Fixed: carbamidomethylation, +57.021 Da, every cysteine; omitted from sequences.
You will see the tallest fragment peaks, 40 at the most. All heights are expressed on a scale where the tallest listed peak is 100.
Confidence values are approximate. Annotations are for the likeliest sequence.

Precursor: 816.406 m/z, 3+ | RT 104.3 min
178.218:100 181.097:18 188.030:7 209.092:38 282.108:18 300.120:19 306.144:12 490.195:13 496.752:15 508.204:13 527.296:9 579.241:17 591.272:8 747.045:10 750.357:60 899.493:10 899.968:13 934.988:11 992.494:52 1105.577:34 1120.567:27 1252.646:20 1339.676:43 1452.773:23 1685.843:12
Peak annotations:
a2: 181.097
b2: 209.092
internal-PSD-H2O: 282.108
internal-PSD: 300.120
b3: 306.144
b5-H2O: 490.195
y7++: 496.752
b5: 508.204
b6: 579.241
y19+++: 747.045
y6: 750.357
y15++: 934.988
y7: 992.494
y8: 1105.577
y9: 1252.646
y10: 1339.676
y11: 1452.773
Ranked matches: {"[Gln->pyro-Glu]-QPPSDAALTMLSFIK[GG]SNCTLR": 0.99}
Mods: cyclisation to pyroglutamate on the N-terminus and a diglycine remnant of ubiquitin on K15
Molecular formula: C105H171N29O34S2
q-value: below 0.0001
Source protein: E3 ubiquitin-protein ligase RNF213 (RNF213, Q63HN8)
Protein positions: 1719-1739
Species: Homo sapiens
Residues the ladder does not order: Q1-P2, S4-D5, A7-M10, S16-R21

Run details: The sample was prepared from Homo sapiens. Experimental condition: strain: HEK293T; material: cells; genotype: mysterin RZ finger mutant (H4509A) overexpression; extract: K-ε-GG ubiquitin remnant peptide enrichment. The sample was digested using trypsin. Which instrument and fragmentation? Orbitrap Fusion Lumos and HCD.